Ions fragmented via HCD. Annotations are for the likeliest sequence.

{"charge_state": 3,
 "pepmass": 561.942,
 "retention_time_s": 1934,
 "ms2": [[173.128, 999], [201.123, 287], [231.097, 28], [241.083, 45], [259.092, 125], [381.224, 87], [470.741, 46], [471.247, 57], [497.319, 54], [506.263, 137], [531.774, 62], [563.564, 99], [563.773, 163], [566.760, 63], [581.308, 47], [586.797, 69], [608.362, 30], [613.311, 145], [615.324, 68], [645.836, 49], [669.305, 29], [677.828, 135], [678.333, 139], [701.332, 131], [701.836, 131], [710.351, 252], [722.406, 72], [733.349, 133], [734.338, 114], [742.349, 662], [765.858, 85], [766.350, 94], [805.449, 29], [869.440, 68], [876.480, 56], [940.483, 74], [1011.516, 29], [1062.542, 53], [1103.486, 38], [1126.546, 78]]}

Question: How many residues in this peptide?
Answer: Number of residues: 15.

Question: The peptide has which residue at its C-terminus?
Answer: Lysine, K.

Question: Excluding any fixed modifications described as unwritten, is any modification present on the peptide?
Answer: Yes, modified as follows: oxidation on M9.

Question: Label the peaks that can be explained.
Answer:
173.128	a2
201.123	b2
231.097	internal-EE-CO
241.083	internal-EE-H2O
259.092	internal-EE
381.224	y3
470.741	y8²⁺
506.263	y9²⁺
531.774	y10-CH4SO²⁺
563.773	y10²⁺
581.308	y11-CH4SO²⁺
608.362	y5
613.311	y11²⁺
645.836	y12-CH4SO²⁺
669.305	y12-NH3²⁺
677.828	y12²⁺
678.333	y12²⁺ iso1
710.351	y13-CH4SO²⁺
722.406	y6
733.349	y13-H2O²⁺
742.349	y13²⁺
869.440	y7
876.480	y8-CH4SO
940.483	y8
1011.516	y9
1062.542	y10-CH4SO
1126.546	y10

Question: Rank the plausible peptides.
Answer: TVEEVDAAM[Oxidation]NARPHK, 0.99

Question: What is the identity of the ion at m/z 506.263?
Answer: m/z 506.263 is identified as y9²⁺, representing the last 9 residues (AAMNARPHK), charge 2+.

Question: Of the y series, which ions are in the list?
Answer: y3, y5, y6, y7, y8, y9, y10, y11, y12 and y13.